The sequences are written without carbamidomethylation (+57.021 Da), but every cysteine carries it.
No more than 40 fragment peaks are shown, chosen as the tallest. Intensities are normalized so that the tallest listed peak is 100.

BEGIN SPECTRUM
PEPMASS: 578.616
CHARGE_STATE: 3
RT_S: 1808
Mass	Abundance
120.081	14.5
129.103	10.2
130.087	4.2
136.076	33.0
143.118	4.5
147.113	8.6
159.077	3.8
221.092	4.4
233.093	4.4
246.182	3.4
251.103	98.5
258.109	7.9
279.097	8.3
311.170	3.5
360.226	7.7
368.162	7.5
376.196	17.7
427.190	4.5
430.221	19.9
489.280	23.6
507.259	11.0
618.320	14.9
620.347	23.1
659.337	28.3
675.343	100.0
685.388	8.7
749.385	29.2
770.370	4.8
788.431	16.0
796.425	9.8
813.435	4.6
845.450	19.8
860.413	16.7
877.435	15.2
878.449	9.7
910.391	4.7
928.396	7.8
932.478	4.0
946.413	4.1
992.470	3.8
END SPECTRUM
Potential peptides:
#1 EKEDAAGTSGLGELNSR (prob. 90%)
Modifications: none | Elemental formula: C69H116N22O30 | Theoretical neutral mass: 1732.8228 Da | Protein: G patch domain-containing protein 4 (GPATCH4, Q5T3I0) | Taxon: Homo sapiens | Neutral mass: 1732.826 Da
Ion assignments: 258.11 = DAA internal; 376.20 = y3; 489.28 = y4; 618.32 = y5; 675.34 = y6; 788.43 = y7; 845.45 = y8; 928.40 = b10-H2O; 932.48 = y9; 946.41 = b10

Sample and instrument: The analysed material came from Homo sapiens. Fragmentation mode: HCD.